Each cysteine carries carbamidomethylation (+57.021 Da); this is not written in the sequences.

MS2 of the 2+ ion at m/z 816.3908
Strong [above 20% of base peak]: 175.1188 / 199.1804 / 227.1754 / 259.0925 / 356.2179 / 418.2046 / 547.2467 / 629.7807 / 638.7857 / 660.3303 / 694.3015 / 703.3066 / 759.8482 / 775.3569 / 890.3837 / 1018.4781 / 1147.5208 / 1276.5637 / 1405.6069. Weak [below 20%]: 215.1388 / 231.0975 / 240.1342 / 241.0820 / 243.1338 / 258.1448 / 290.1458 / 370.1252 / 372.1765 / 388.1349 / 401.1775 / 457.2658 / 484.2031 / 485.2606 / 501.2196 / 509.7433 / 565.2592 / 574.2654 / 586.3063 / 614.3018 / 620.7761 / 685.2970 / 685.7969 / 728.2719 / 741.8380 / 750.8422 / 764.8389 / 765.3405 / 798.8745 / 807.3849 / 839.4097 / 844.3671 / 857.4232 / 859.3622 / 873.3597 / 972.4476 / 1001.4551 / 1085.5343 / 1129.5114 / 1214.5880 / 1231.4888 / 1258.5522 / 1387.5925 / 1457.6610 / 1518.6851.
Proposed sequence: LLEEEKDDLEQDR
Probability correct: 99%
Elemental formula: C67H110N18O29
Calculated mass: 1630.7686 Da
Precursor mass error: -1.0 ppm
Explained intensity: 96%
Source protein: Myosin heavy chain (EHI_110180, C4LU72)
Location: 1024-1036
Organism: Entamoeba histolytica
Observed mass: 1630.767 Da
Residues whose order the peaks leave open: none
Assignments: 175.1188 y1, 199.1804 a2, 215.1388 internal LE-CO, 227.1754 b2, 231.0975 internal EE-CO, 240.1342 internal EK-H2O, 241.0820 internal EE-H2O, 243.1338 internal LE, 258.1448 internal EK, 259.0925 internal EE, 290.1458 y2, 356.2179 b3, 370.1252 internal EEE-H2O, 372.1765 internal LEE, 388.1349 internal EEE, 401.1775 y3-NH3, 418.2046 y3, 457.2658 a4, 485.2606 b4, 501.2196 internal LEEE, 509.7433 y8++, 547.2467 y4, 565.2592 y9-H2O++, 574.2654 y9++, 586.3063 a5, 614.3018 b5, 629.7807 y10-H2O++, 638.7857 y10++, 660.3303 y5, 694.3015 y11-H2O++, 703.3066 y11++, 750.8422 y12-H2O++, 759.8482 y12++, 775.3569 y6, 807.3849 parent-H2O++, 839.4097 b7-H2O, 857.4232 b7, 873.3597 y7-NH3, 890.3837 y7, 972.4476 b8, 1001.4551 y8-NH3, 1018.4781 y8, 1085.5343 b9, 1129.5114 y9-H2O, 1147.5208 y9, 1214.5880 b10, 1258.5522 y10-H2O, 1276.5637 y10, 1387.5925 y11-H2O, 1405.6069 y11, 1457.6610 b12, 1518.6851 y12

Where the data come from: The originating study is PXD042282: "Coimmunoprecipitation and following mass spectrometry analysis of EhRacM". Sample origin: Entamoeba histolytica HM-1:IMSS. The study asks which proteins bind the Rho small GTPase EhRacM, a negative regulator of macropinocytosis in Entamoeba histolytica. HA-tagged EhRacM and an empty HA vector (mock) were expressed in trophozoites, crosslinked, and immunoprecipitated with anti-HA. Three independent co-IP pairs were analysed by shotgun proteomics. The sample: strain: HM-1:IMSS; material: trophozoites; genotype: empty vector (pEhEx-HA mock); treatment: DSP crosslinking; medium: BIS medium; extract: anti-HA co-immunoprecipitation eluate. The proteins had been digested by trypsin. The spectra were recorded on Orbitrap Fusion Lumos.